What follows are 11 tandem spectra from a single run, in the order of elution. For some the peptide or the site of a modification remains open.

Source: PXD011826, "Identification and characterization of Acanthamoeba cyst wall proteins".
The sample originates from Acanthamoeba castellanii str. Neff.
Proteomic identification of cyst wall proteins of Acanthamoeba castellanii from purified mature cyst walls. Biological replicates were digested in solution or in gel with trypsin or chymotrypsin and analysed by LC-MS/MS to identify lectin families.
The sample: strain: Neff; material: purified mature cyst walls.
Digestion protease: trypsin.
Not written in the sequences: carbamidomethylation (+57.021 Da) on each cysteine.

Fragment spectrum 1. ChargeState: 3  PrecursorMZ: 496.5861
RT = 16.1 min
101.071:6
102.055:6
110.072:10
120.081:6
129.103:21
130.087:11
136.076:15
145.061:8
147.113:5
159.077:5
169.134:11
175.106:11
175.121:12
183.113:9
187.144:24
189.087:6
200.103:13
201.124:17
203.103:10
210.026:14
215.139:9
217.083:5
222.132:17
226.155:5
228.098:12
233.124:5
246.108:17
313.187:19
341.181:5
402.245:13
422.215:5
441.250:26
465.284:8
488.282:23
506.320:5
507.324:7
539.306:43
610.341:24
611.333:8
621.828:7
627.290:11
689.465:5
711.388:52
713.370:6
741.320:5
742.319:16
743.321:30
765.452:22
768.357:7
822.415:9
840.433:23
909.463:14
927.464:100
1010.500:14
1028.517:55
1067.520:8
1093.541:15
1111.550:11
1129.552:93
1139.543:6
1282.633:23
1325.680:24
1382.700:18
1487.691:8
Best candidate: SGTITTSETAHNLR
Probability: 99%
Modifications: none; Taxon: Acanthamoeba castellanii
Peak labels: [(175.121, "y1 +R"), (402.245, "y3 +NL"), (539.306, "y4 +H"), (610.341, "y5 +A"), (711.388, "y6 +T"), (840.433, "y7 +E"), (927.464, "y8 +S"), (1028.517, "y9 +T"), (1129.552, "y10 +T"), (621.828, "y11 2+ +I"), (145.061, "b2 +SG"), (246.108, "b3 +T"), (822.415, "y7-H2O"), (909.463, "y8-H2O"), (1010.500, "y9-H2O"), (1111.550, "y10-H2O"), (1325.680, "y12-H2O"), (1382.700, "y13-H2O"), (228.098, "b3-H2O"), (341.181, "b4-H2O"), (159.077, "internal-GT"), (175.106, "internal-TT-CO"), (187.144, "internal-TI-CO"), (189.087, "internal-TS"), (203.103, "internal-TT"), (215.139, "internal-TI"), (217.083, "internal-SE"), (102.055, "Imm-E"), (110.072, "Imm-H")]

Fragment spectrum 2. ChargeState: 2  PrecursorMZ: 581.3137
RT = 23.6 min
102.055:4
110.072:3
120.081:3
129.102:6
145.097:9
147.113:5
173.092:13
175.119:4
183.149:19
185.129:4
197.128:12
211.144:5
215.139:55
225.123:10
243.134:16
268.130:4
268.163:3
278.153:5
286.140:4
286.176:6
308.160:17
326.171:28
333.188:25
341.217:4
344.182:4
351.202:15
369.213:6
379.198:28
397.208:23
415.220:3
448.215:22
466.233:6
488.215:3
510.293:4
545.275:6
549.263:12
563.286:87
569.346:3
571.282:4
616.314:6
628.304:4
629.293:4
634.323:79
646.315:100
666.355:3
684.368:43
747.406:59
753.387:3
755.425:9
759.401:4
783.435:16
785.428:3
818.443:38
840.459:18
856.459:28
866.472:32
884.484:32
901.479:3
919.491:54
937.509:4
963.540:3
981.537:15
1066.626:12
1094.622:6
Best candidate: ELTALAPSTMK
Probability: 99%
Modifications: none
Peak labels: [(147.113, "y1 +K"), (278.153, "y2 +M"), (379.198, "y3 +T"), (466.233, "y4 +S"), (563.286, "y5 +P"), (634.323, "y6 +A"), (747.406, "y7 +L"), (818.443, "y8 +A"), (919.491, "y9 +T"), (243.134, "b2 +EL"), (344.182, "b3 +T"), (415.220, "b4 +A"), (129.102, "y1-H2O"), (545.275, "y5-H2O"), (616.314, "y6-H2O"), (901.479, "y9-H2O"), (225.123, "b2-H2O"), (326.171, "b3-H2O"), (397.208, "b4-H2O"), (510.293, "b5-H2O"), (102.055, "a1"), (215.139, "a2"), (145.097, "internal-TA-CO"), (173.092, "internal-TA"), (185.129, "internal-AL"), (268.130, "internal-PST-H2O"), (268.163, "internal-LTA-H2O"), (286.140, "internal-PST"), (286.176, "internal-LTA"), (369.213, "internal-LAPS")]

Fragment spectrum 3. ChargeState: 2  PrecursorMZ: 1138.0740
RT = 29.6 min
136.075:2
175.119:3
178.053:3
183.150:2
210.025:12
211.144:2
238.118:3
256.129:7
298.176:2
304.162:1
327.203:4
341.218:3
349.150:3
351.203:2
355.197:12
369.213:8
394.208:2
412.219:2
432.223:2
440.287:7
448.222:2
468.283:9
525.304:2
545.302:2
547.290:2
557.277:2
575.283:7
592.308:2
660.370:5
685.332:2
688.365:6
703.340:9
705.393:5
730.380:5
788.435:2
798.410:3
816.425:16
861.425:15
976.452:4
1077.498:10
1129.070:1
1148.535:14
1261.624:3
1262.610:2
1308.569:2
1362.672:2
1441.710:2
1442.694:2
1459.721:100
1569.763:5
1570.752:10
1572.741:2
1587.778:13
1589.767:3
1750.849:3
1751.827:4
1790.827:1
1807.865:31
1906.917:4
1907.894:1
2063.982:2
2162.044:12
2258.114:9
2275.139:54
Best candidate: IPSAVGYQPTLATDMGQLQER
Probability: 99%
Modifications: none; Taxon: Acanthamoeba castellanii
Peak labels: [(175.119, "y1 +R"), (304.162, "y2 +E"), (432.223, "y3 +Q"), (545.302, "y4 +L"), (730.380, "y6 +GQ"), (861.425, "y7 +M"), (976.452, "y8 +D"), (1077.498, "y9 +T"), (1148.535, "y10 +A"), (1261.624, "y11 +L"), (1362.672, "y12 +T"), (1459.721, "y13 +P"), (1587.778, "y14 +Q"), (1750.849, "y15 +Y"), (1807.865, "y16 +G"), (1906.917, "y17 +V"), (2162.044, "y20 +PSA"), (211.144, "b2 +IP"), (298.176, "b3 +S"), (369.213, "b4 +A"), (468.283, "b5 +V"), (525.304, "b6 +G"), (688.365, "b7 +Y"), (816.425, "b8 +Q"), (1441.710, "y13-H2O"), (1442.694, "y13-NH3"), (1569.763, "y14-H2O"), (1570.752, "y14-NH3"), (1790.827, "y16-NH3"), (351.203, "b4-H2O"), (798.410, "b8-H2O"), (183.150, "a2"), (341.218, "a4"), (440.287, "a5"), (660.370, "a7"), (788.435, "a8"), (1129.070, "precursor-H2O 2+"), (2275.139, "precursor"), (238.118, "internal-PSA-H2O"), (256.129, "internal-PSA"), (349.150, "internal-GYQ"), (355.197, "internal-PSAV"), (412.219, "internal-PSAVG"), (448.222, "internal-VGYQ"), (575.283, "internal-PSAVGY"), (136.075, "Imm-Y")]

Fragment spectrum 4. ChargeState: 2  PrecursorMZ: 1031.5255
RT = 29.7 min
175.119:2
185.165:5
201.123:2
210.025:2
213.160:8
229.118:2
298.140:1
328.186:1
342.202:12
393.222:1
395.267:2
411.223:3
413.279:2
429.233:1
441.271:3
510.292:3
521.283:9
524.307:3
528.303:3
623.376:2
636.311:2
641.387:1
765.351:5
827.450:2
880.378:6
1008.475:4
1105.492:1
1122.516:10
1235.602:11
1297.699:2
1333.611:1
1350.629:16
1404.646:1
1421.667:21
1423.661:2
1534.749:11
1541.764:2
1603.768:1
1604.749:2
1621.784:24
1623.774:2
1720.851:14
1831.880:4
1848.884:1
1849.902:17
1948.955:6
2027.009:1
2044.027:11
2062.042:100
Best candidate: IVEVSLADLNKDEDQAFR
Probability: 99%
Modifications: none; Taxon: Acanthamoeba castellanii
Peak labels: [(175.119, "y1 +R"), (393.222, "y3 +AF"), (521.283, "y4 +Q"), (636.311, "y5 +D"), (765.351, "y6 +E"), (880.378, "y7 +D"), (1008.475, "y8 +K"), (1122.516, "y9 +N"), (1235.602, "y10 +L"), (1350.629, "y11 +D"), (1421.667, "y12 +A"), (1534.749, "y13 +L"), (1621.784, "y14 +S"), (1720.851, "y15 +V"), (1849.902, "y16 +E"), (1948.955, "y17 +V"), (213.160, "b2 +IV"), (342.202, "b3 +E"), (441.271, "b4 +V"), (528.303, "b5 +S"), (641.387, "b6 +L"), (827.450, "b8 +AD"), (1297.699, "b12"), (1541.764, "b14 +ED"), (1105.492, "y9-NH3"), (1333.611, "y11-NH3"), (1404.646, "y12-NH3"), (1603.768, "y14-H2O"), (1604.749, "y14-NH3"), (1831.880, "y16-H2O"), (510.292, "b5-H2O"), (623.376, "b6-H2O"), (185.165, "a2"), (413.279, "a4"), (2062.042, "precursor"), (201.123, "internal-SL"), (229.118, "internal-VE"), (328.186, "internal-VEV"), (429.233, "internal-EVSL")]

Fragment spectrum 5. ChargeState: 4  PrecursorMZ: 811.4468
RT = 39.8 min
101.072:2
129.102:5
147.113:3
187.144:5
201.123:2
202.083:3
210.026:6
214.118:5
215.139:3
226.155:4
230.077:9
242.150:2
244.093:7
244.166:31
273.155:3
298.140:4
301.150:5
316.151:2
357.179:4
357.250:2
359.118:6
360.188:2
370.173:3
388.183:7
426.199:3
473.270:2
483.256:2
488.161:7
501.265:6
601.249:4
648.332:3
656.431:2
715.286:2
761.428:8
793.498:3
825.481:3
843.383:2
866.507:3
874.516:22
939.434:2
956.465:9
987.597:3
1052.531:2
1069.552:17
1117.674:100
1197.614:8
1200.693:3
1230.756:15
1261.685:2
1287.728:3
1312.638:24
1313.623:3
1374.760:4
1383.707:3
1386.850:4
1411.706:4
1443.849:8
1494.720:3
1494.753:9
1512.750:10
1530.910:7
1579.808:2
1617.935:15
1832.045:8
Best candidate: NDEELNKLLQDVTISSGGVIPNIHSVLIPK
Probability: 99%
Modifications: none; Taxon: Acanthamoeba castellanii
Peak labels: [(147.113, "y1 +K"), (244.166, "y2 +P"), (357.250, "y3 +I"), (656.431, "y6 +SVL"), (793.498, "y7 +H"), (1117.674, "y10 +PNI"), (1230.756, "y11 +I"), (1386.850, "y13 +GV"), (1443.849, "y14 +G"), (1530.910, "y15 +S"), (1617.935, "y16 +S"), (1832.045, "y18 +TI"), (1200.693, "y23 2+"), (230.077, "b2 +ND"), (359.118, "b3 +E"), (488.161, "b4 +E"), (601.249, "b5 +L"), (715.286, "b6 +N"), (843.383, "b7 +K"), (956.465, "b8 +L"), (1069.552, "b9 +L"), (1197.614, "b10 +Q"), (1312.638, "b11 +D"), (1411.706, "b12 +V"), (1512.750, "b13 +T"), (129.102, "y1-H2O"), (226.155, "y2-H2O"), (939.434, "b8-NH3"), (1052.531, "b9-NH3"), (1494.753, "b13-H2O"), (202.083, "a2"), (1383.707, "a12"), (187.144, "internal-TI-CO"), (201.123, "internal-VT"), (214.118, "internal-GGV"), (215.139, "internal-TI"), (242.150, "internal-LQ"), (244.093, "internal-QD"), (298.140, "internal-DVT-H2O"), (301.150, "internal-SGGV"), (316.151, "internal-DVT"), (357.179, "internal-ELN"), (101.072, "Imm-Q")]

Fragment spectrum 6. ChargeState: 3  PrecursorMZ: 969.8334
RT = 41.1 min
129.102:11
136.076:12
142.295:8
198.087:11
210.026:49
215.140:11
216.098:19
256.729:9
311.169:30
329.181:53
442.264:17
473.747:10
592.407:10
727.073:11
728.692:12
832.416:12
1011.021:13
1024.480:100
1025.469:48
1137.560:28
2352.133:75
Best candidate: NTIIIMTSNLGAEILADLPPGHSSSEAR
Probability: 60%
Peak labels: [(1024.480, "y10"), (1137.560, "y11 +L"), (216.098, "b2 +NT"), (329.181, "b3 +I"), (442.264, "b4 +I"), (198.087, "b2-H2O"), (311.169, "b3-H2O"), (215.140, "internal-TI")]

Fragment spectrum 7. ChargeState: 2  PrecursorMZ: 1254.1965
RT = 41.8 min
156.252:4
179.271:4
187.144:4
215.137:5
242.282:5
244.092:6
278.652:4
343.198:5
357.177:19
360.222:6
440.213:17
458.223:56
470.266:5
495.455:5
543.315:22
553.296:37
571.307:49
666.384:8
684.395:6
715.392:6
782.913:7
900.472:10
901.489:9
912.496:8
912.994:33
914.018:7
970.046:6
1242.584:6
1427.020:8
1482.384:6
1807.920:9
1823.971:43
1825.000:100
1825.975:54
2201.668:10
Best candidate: TIQDIIPSLLQNSALGQAAAAAAAAK
Probability: 60%
Peak labels: [(360.222, "y4"), (715.392, "y9"), (900.472, "y11 +GQ"), (1823.971, "y20"), (912.496, "y20 2+"), (215.137, "b2 +TI"), (343.198, "b3 +Q"), (458.223, "b4 +D"), (571.307, "b5 +I"), (684.395, "b6 +I"), (440.213, "b4-H2O"), (553.296, "b5-H2O"), (666.384, "b6-H2O"), (187.144, "a2"), (543.315, "a5"), (244.092, "internal-QD"), (357.177, "internal-IQD")]

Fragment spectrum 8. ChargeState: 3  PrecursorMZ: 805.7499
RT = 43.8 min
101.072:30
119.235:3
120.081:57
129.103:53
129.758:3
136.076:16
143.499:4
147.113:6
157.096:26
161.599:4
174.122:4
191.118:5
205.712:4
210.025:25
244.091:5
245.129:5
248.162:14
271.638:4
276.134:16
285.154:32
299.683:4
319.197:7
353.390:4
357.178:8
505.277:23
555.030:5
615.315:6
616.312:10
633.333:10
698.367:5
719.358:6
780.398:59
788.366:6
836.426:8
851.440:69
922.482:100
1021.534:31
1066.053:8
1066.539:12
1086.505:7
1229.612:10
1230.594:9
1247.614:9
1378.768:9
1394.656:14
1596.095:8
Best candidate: GVQYLNEIKDSFVAAFQWATK
Probability: 99%
Modifications: none; Taxon: Acanthamoeba castellanii
Peak labels: [(147.113, "y1 +K"), (248.162, "y2 +T"), (319.197, "y3 +A"), (505.277, "y4 +W"), (633.333, "y5 +Q"), (780.398, "y6 +F"), (851.440, "y7 +A"), (922.482, "y8 +A"), (1021.534, "y9 +V"), (1066.053, "y18 2+"), (157.096, "b2 +GV"), (285.154, "b3 +Q"), (1247.614, "b11"), (615.315, "y5-H2O"), (616.312, "y5-NH3"), (1229.612, "b11-H2O"), (1230.594, "b11-NH3"), (129.103, "a2"), (244.091, "internal-NE"), (276.134, "internal-FQ"), (357.178, "internal-LNE"), (101.072, "Imm-Q"), (120.081, "Imm-F"), (136.076, "Imm-Y")]

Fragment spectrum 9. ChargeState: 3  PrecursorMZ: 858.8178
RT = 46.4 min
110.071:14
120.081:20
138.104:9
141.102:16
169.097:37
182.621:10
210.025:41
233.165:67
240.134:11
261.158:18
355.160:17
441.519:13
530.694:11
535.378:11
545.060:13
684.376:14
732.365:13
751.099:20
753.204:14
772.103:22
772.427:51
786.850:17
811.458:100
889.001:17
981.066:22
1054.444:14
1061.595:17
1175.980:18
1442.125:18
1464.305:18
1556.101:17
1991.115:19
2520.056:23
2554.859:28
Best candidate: FLPAADALLEM(+15.99)IVLHLPSPAIAQK
Probability: 60%
Peak labels: [(811.458, "y8"), (1061.595, "y10 +HL"), (772.103, "y22 3+"), (261.158, "b2 +FL"), (233.165, "a2"), (240.134, "internal-PAA"), (355.160, "internal-PAAD"), (110.071, "Imm-H"), (120.081, "Imm-F")]

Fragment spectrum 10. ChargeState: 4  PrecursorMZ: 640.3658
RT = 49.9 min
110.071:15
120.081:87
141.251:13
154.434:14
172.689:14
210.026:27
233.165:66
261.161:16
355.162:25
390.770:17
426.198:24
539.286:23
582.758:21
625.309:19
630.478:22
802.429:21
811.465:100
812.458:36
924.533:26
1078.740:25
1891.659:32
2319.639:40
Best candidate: FLPAADALLEMIVLHLPSPAIAQK
Probability: 60%
Peak labels: [(811.465, "y8"), (261.161, "b2 +FL"), (233.165, "a2"), (355.162, "internal-PAAD"), (426.198, "internal-PAADA"), (539.286, "internal-PAADAL"), (110.071, "Imm-H"), (120.081, "Imm-F")]

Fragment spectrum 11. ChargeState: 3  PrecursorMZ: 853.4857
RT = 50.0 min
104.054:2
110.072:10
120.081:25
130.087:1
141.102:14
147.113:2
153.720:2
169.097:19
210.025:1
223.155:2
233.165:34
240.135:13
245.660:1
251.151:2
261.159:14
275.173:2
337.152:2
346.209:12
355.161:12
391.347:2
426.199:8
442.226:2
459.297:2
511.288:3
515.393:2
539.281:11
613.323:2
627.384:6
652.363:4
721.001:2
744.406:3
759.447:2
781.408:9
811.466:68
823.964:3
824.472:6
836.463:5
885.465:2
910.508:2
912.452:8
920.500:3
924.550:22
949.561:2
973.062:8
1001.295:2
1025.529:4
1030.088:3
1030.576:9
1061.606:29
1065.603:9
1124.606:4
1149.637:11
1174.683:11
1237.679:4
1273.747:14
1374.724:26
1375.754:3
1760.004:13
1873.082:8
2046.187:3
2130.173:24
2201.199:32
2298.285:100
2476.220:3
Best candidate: FLPAADALLEMIVLHLPSPAIAQK
Probability: 99%
Modifications: none; Taxon: Acanthamoeba castellanii
Peak labels: [(147.113, "y1 +K"), (275.173, "y2 +Q"), (346.209, "y3 +A"), (459.297, "y4 +I"), (627.384, "y6 +PA"), (811.466, "y8 +PS"), (924.550, "y9 +L"), (1061.606, "y10 +H"), (1174.683, "y11 +L"), (1273.747, "y12 +V"), (759.447, "y14 2+ +MI"), (823.964, "y15 2+ +E"), (1760.004, "y16 +L"), (1873.082, "y17 +L"), (1030.088, "y19 2+ +DA"), (2130.173, "y20 +A"), (1065.603, "y20 2+"), (2201.199, "y21 +A"), (2298.285, "y22 +P"), (1149.637, "y22 2+"), (261.159, "b2 +FL"), (130.087, "y1-NH3"), (233.165, "a2"), (141.102, "internal-PA-CO"), (169.097, "internal-PA"), (223.155, "internal-LH-CO"), (240.135, "internal-PAA"), (251.151, "internal-LH"), (355.161, "internal-PAAD"), (426.199, "internal-PAADA"), (539.281, "internal-PAADAL"), (104.054, "Imm-M"), (110.072, "Imm-H"), (120.081, "Imm-F")]